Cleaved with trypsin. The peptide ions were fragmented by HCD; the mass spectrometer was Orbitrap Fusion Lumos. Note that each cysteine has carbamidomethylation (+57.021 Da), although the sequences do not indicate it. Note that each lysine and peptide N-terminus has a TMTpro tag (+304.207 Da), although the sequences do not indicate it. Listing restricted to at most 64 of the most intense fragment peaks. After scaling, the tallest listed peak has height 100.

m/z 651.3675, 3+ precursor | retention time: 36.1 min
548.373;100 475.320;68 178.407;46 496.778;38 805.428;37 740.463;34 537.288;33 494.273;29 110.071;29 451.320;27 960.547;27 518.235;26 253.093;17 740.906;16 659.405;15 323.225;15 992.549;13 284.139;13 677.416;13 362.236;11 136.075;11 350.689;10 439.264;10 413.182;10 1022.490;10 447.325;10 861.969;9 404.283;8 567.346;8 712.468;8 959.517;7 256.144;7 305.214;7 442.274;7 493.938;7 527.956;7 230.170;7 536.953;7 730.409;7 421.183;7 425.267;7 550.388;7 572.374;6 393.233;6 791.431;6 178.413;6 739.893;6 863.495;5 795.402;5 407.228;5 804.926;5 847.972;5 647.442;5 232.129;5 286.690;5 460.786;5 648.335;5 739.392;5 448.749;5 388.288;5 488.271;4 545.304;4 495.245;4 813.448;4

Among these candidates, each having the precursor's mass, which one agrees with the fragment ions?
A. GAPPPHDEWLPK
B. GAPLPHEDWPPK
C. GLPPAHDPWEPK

(C)
Matching b and y ions: 3 for A, 5 for B and 14 for C.

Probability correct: 99%
Ion assignments: H immonium at 110.071, internal HD at 253.093, internal PW-CO at 256.144, internal PW at 284.139, tag ion at 305.214, b1 at 362.236, internal PWE at 413.182, internal PAHD at 421.183, b6 2+ at 439.264, a2 at 447.325, y1 at 451.320, b2 at 475.320, b7 2+ at 496.778, internal PPAHD at 518.235, b8 2+ at 545.304, y2 at 548.373, b3 at 572.374, y3-H2O at 659.405, y3 at 677.416, a5 at 712.468, y10 2+ at 739.392, y10 2+ M+1 at 739.893, b5 at 740.463, y4 at 863.495, y5 at 960.547, b7 at 992.549